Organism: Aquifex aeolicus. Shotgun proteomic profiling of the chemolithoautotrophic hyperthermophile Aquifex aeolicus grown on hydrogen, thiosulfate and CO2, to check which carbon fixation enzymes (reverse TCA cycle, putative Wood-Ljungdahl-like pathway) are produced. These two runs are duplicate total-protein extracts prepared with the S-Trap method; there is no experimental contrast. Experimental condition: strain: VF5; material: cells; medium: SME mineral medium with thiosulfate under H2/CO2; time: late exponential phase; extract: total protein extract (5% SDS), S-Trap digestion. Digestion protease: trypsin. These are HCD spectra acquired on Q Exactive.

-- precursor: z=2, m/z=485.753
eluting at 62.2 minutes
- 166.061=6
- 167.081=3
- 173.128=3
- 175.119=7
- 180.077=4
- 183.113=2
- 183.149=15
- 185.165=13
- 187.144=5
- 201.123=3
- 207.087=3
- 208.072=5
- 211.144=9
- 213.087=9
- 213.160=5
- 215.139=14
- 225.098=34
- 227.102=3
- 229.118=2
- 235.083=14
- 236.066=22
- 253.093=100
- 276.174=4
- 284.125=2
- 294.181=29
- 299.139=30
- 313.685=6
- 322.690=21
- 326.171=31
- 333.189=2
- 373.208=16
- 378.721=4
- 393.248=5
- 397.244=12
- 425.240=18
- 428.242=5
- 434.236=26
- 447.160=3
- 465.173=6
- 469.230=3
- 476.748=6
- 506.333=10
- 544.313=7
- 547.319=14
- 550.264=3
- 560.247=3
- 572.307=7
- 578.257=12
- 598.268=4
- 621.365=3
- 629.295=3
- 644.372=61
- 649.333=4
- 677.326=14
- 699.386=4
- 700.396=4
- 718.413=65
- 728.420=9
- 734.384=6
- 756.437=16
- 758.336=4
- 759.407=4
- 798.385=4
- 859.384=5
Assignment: DHPDLVFK
ID confidence: firm
Chemical formula: C45H67N11O13; Matched intensity: 52%; Backbone bonds with an ion: 6 of 7; Taxon: Aquifex aeolicus; Measured neutral mass: 969.491 Da; Order not shown by the fragments: F7-K8
Fragment annotation:
- 166.061=6 n/a
- 167.081=3 n/a
- 173.128=3 n/a
- 175.119=7 n/a
- 180.077=4 n/a
- 183.113=2 n/a
- 183.149=15 n/a
- 185.165=13 int(LV-CO)
- 187.144=5 n/a
- 201.123=3 int(DL-CO)
- 207.087=3 n/a
- 208.072=5 n/a
- 211.144=9 n/a
- 213.087=9 int(PD)
- 213.160=5 int(LV)
- 215.139=14 n/a
- 225.098=34 a2
- 227.102=3 n/a
- 229.118=2 int(DL)
- 235.083=14 b2-H2O
- 236.066=22 n/a
- 253.093=100 b2
- 276.174=4 n/a
- 284.125=2 n/a
- 294.181=29 y2
- 299.139=30 n/a
- 313.685=6 n/a
- 322.690=21 n/a
- 326.171=31 int(PDL)
- 333.189=2 n/a
- 373.208=16 n/a
- 378.721=4 n/a
- 393.248=5 y3
- 397.244=12 n/a
- 425.240=18 int(PDLV)
- 428.242=5 y7^2
- 434.236=26 n/a
- 447.160=3 b4-H2O
- 465.173=6 b4
- 469.230=3 n/a
- 476.748=6 parent-H2O^2
- 506.333=10 y4
- 544.313=7 n/a
- 547.319=14 n/a
- 550.264=3 a5
- 560.247=3 b5-H2O
- 572.307=7 int(PDLVF)
- 578.257=12 b5
- 598.268=4 n/a
- 621.365=3 y5
- 629.295=3 n/a
- 644.372=61 n/a
- 649.333=4 a6
- 677.326=14 b6
- 699.386=4 n/a
- 700.396=4 y6-H2O
- 718.413=65 y6
- 728.420=9 n/a
- 734.384=6 n/a
- 756.437=16 n/a
- 758.336=4 n/a
- 759.407=4 n/a
- 798.385=4 n/a
- 859.384=5 n/a